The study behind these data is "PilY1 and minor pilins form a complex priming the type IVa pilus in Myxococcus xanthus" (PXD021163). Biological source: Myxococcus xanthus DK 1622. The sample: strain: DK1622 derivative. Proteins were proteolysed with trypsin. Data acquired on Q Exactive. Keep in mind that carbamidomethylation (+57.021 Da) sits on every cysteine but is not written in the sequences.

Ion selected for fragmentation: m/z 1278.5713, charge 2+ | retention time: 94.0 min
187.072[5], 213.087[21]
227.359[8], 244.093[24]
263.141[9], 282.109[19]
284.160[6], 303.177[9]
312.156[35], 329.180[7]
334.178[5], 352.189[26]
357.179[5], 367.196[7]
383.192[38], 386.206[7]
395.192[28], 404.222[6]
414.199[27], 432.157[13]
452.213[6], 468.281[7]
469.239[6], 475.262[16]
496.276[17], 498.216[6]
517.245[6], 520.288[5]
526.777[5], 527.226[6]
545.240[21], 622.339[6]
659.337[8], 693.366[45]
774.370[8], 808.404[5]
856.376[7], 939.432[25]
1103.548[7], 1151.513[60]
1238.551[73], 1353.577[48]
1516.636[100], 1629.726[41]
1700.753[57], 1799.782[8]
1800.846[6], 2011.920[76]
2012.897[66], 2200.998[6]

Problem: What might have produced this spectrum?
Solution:
1) DAGIGMPDVAIYDSPDMN(deam)AFATGAR (confident)

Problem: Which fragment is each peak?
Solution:
m/z 187.072: b2
m/z 213.087: internal PD
m/z 244.093: b3
m/z 303.177: y3
m/z 312.156: internal PDV
m/z 329.180: a4
m/z 357.179: b4
m/z 383.192: internal PDVA
m/z 386.206: a5
m/z 404.222: y4
m/z 414.199: b5
m/z 475.262: y5
m/z 496.276: internal PDVAI
m/z 517.245: a6
m/z 527.226: b6-H2O
m/z 545.240: b6
m/z 622.339: y6
m/z 659.337: internal PDVAIY
m/z 693.366: y7
m/z 808.404: y8
m/z 856.376: b9
m/z 939.432: y9
m/z 1151.513: y11
m/z 1238.551: y12
m/z 1353.577: y13
m/z 1516.636: y14
m/z 1629.726: y15
m/z 1700.753: y16
m/z 2011.920: y19

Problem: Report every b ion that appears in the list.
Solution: b2, b3, b4, b5, b6 and b9.